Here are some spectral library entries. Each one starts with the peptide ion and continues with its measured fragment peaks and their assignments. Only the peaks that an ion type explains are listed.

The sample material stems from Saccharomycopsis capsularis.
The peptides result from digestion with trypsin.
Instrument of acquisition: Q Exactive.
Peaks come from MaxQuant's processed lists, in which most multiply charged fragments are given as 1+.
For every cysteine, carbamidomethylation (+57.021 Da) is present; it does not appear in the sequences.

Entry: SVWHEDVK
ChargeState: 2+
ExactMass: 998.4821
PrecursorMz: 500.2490
mz_array: [102.06, 110.07, 129.10, 130.09, 147.11, 159.09, 159.11, 187.11, 246.18, 314.16, 361.21, 364.12, 382.14, 398.68, 407.20, 481.20, 482.25, 490.25, 510.25, 568.21, 627.30, 639.28, 754.31, 813.38]
intensity_array: [14, 46, 58, 32, 72, 67, 100, 14, 62, 5, 6, 10, 33, 4, 5, 6, 6, 7, 6, 32, 28, 7, 23, 13]
label: ["imm E", "imm H", "y1-H2O", "y1-NH3", "y1", "imm W", "a2", "b2", "y2", "y5(2+)", "y3", "int HED-H2O", "int HED", "y6-NH3(2+)", "y6(2+)", "int HEDV", "a4", "y4", "b4", "int WHED", "y5", "b5", "b6", "y6"]
Match probability: 99%